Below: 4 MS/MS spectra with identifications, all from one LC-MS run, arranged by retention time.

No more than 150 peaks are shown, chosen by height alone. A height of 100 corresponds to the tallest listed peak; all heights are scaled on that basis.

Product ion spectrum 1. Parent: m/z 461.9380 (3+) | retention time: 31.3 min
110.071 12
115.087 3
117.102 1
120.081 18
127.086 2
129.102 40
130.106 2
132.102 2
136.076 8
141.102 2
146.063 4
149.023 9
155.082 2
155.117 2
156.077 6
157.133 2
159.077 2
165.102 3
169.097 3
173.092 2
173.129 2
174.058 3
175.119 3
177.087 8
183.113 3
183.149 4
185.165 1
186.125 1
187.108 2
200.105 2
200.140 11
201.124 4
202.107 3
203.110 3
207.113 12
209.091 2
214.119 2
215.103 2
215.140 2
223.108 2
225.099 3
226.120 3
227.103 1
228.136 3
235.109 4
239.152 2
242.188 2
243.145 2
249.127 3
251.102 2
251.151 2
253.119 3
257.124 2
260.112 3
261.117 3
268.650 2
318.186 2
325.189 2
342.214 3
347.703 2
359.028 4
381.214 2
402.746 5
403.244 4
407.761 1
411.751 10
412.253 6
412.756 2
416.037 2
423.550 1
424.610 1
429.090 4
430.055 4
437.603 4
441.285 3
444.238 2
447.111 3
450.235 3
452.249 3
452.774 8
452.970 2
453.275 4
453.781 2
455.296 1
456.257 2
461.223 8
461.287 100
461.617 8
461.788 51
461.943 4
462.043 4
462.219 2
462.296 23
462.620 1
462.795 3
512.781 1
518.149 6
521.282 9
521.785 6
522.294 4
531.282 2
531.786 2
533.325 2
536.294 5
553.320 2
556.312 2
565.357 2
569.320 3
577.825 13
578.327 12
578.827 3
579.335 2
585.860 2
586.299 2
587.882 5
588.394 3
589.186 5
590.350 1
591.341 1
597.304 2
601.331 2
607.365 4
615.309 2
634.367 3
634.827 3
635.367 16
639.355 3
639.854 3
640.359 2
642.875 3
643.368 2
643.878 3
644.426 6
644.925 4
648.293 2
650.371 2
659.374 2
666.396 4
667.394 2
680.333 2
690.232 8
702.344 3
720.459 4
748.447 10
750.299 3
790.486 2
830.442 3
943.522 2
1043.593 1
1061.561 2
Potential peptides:
  VNKVIKSYAKFS | strong
Elemental formula: C65H106N16O17; Precursor mass error: -0.0 ppm; Protein: 26S proteasome regulatory subunit 7 (PSMC2, P35998); Protein positions: 413-424; Precursor neutral mass: 1382.792 Da; Order not fixed by the main ion series: F11-S12
Labelled peaks: 120.081 F immonium, 136.076 Y immonium, 186.125 a2, 214.119 b2, 235.109 y2-18, 253.119 y2, 325.189 b3-17, 342.214 b3, 381.214 y3, 441.285 b4, 452.249 y4, 456.257 precursor-17^3, 585.860 y10^2, 597.304 y5-18, 615.309 y5, 634.367 y11-17^2, 642.875 y11^2, 702.344 y6, 830.442 y7, 943.522 y8

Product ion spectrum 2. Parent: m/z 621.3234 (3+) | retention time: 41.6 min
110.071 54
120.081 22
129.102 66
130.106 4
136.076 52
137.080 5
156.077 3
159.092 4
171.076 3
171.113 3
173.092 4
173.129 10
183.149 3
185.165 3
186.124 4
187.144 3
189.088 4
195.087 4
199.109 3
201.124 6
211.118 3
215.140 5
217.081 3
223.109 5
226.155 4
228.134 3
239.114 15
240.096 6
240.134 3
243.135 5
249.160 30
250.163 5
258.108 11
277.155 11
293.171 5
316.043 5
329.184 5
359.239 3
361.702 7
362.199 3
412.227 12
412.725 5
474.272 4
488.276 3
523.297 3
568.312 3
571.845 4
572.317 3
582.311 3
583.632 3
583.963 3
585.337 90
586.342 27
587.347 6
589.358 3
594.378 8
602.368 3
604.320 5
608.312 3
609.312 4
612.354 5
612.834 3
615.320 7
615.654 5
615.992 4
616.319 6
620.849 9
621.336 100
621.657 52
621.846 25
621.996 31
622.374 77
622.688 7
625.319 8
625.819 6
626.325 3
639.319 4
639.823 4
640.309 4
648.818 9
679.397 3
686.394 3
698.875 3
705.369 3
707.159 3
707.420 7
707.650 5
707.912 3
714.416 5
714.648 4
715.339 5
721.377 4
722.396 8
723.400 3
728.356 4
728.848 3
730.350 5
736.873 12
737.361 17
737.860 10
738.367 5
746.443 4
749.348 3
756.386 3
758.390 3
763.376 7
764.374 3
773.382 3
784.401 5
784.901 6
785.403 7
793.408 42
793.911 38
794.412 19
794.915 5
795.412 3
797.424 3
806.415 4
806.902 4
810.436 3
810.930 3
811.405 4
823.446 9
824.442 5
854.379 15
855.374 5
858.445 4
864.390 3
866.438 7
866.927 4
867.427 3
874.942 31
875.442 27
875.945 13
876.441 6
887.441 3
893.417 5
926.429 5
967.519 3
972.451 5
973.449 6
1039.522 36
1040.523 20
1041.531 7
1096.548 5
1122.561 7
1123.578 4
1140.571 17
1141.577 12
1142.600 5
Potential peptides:
  LYLSRYQDTHPERLA | very strong
Elemental formula: C83H128N24O25; Precursor mass error: +0.1 ppm; Protein: Mannose-1-phosphate guanylyltransferase regulatory subunit alpha (GMPPA, Q96IJ6); Protein positions: 260-274; Precursor neutral mass: 1860.948 Da; Order not fixed by the main ion series: S4-D8, P11-E12, R13-A15
Labelled peaks: 110.071 H immonium, 136.076 Y immonium, 137.080 Y immonium 13C, 173.129 int LS-28, 189.088 int DT-28, 201.124 int LS, 211.118 int TH-28, 217.081 int DT, 239.114 int TH, 249.160 a2, 250.163 a2 13C, 277.155 b2, 293.171 y5^2, 359.239 y3, 361.702 y6^2, 412.227 y7^2, 412.725 y7^2 13C, 568.312 y5-17, 583.632 y14^3, 583.963 y14^3 13C, 585.337 y5, 586.342 y5 13C, 587.347 y5 13C2, 615.320 precursor-18^3, 615.654 precursor-18^3 13C, 615.992 precursor-18^3 13C2, 639.319 b10^2, 639.823 b10^2 13C, 705.369 y6-17, 722.396 y6, 723.400 y6 13C, 728.356 y12-17^2, 736.873 y12^2, 784.401 y13-18^2, 784.901 y13-17^2, 785.403 y13-17^2 13C, 793.408 y13^2, 793.911 y13^2 13C, 794.412 y13^2 13C2, 794.915 y13^2 13C3, 806.415 y7-17, 823.446 y7, 824.442 y7 13C, 874.942 y14^2, 875.442 y14^2 13C, 875.945 y14^2 13C2, 876.441 y14^2 13C3, 1039.522 b8, 1040.523 b8 13C, 1041.531 b8 13C2, 1122.561 b9-18, 1140.571 b9, 1141.577 b9 13C

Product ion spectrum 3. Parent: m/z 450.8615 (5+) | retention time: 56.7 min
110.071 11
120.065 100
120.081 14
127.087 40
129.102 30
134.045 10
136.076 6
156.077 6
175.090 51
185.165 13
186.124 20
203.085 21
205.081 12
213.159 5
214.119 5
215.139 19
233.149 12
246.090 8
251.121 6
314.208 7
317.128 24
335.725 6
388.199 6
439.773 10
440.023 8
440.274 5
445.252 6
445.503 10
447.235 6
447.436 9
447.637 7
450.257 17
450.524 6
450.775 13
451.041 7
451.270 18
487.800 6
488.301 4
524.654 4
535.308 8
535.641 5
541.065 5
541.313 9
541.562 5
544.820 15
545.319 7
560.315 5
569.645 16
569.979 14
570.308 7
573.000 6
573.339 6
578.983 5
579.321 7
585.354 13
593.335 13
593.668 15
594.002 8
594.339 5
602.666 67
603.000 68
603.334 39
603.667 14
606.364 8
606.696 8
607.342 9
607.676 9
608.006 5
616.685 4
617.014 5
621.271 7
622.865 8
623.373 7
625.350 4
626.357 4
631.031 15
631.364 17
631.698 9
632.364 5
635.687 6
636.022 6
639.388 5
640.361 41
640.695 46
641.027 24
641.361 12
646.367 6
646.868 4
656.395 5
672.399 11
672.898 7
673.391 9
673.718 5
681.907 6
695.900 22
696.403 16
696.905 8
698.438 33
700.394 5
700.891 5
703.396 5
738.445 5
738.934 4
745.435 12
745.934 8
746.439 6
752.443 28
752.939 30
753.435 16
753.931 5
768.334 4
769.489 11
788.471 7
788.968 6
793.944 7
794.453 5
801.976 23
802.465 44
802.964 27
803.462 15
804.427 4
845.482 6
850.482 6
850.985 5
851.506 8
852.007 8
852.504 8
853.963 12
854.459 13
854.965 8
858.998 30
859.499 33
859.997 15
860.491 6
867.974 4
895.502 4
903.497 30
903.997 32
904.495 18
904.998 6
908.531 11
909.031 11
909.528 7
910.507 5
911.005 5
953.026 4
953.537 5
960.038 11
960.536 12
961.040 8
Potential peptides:
  AMNVGKARGFFKKGDVVIVLT | strong
Elemental formula: C103H172N28O26S; Precursor mass error: -0.3 ppm; Protein: Pyruvate kinase PKM (PKM, P14618); Protein positions: 493-513; Precursor neutral mass: 2249.271 Da; Order not fixed by the main ion series: A1-M2, V4-D15
Labelled peaks: 120.065 y1, 120.081 F immonium, 175.090 a2, 203.085 b2, 215.139 y2-18, 233.149 y2, 314.208 y3-18, 317.128 b3, 569.645 b16^3, 569.979 b16^3 13C, 602.666 b17^3, 603.000 b17^3 13C, 603.334 b17^3 13C2, 603.667 b17^3 13C3, 640.361 b18^3, 640.695 b18^3 13C, 641.027 b18^3 13C2, 641.361 b18^3 13C3, 804.427 b15^2, 853.963 b16^2, 854.459 b16^2 13C, 854.965 b16^2 13C2, 903.497 b17^2, 903.997 b17^2 13C, 904.495 b17^2 13C2, 904.998 b17^2 13C3, 960.038 b18^2, 960.536 b18^2 13C, 961.040 b18^2 13C2

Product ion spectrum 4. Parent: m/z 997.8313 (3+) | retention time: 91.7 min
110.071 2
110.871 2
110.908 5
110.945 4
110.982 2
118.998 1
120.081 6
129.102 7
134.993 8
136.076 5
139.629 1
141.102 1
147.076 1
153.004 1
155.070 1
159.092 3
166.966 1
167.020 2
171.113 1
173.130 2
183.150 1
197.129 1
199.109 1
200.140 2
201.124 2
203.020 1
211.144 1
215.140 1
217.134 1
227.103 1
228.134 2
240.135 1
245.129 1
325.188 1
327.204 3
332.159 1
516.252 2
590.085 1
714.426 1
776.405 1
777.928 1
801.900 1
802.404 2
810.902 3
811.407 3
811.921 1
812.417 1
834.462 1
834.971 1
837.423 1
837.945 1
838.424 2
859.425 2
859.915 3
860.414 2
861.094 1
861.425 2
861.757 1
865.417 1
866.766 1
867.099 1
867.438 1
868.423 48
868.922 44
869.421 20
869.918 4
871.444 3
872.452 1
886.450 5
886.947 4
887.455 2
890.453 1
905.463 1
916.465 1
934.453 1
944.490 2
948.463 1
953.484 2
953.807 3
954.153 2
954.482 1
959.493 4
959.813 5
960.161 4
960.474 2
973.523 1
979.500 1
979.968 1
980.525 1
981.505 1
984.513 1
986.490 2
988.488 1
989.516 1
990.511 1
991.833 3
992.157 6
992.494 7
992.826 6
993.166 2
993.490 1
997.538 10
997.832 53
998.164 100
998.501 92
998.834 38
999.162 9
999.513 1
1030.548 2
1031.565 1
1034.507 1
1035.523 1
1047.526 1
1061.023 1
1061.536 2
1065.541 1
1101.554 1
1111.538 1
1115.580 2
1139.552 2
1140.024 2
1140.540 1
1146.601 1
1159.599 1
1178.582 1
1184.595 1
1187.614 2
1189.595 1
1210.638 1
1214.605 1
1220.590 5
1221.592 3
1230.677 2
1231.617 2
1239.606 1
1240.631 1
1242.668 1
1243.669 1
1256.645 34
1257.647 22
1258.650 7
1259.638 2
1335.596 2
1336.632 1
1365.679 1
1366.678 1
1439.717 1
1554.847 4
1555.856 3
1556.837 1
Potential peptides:
  PFSLLRGPSWDPFRDWYPHSRLFD | strong
Elemental formula: C143H195N37O35; Precursor mass error: +3.5 ppm; Protein: Heat shock protein beta-1 (HSPB1, P04792); Protein positions: 7-30; Precursor neutral mass: 2990.472 Da; Order not fixed by the main ion series: P1-F2, L4-R6, G7-D11, P12-D15, P18-D24
Labelled peaks: 110.071 H immonium, 120.081 F immonium, 136.076 Y immonium, 159.092 W immonium, 173.130 int SL-28, 201.124 int SL, 217.134 a2, 245.129 b2, 332.159 b3, 714.426 b6, 859.425 y13-18^2, 859.915 y13-17^2, 860.414 y13-17^2 13C, 868.423 y13^2, 868.922 y13^2 13C, 869.421 y13^2 13C2, 869.918 y13^2 13C3, 871.444 y7, 872.452 y7 13C, 886.450 b15^2, 886.947 b15^2 13C, 887.455 b15^2 13C2, 979.500 b16^2, 991.833 precursor-18^3, 992.157 precursor-17^3, 992.494 precursor-17^3 13C, 992.826 precursor-17^3 13C2, 993.166 precursor-17^3 13C3, 997.832 precursor^3, 998.164 precursor^3 13C, 998.501 precursor^3 13C2, 998.834 precursor^3 13C3, 1034.507 y8, 1061.023 b17^2, 1220.590 y9, 1221.592 y9 13C, 1256.645 b11, 1257.647 b11 13C, 1258.650 b11 13C2, 1365.679 y22-17^2

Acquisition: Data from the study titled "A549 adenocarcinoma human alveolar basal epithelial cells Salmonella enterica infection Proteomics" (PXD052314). The study's record names Escherichia coli and Homo sapiens. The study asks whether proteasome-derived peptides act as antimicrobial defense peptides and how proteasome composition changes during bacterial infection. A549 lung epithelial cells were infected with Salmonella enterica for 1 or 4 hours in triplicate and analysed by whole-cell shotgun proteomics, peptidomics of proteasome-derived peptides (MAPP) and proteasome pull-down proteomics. Keep in mind that nobody digested this sample with a protease before measuring it. The fragmentation method was HCD, and the measurements were made on Orbitrap Exploris 480.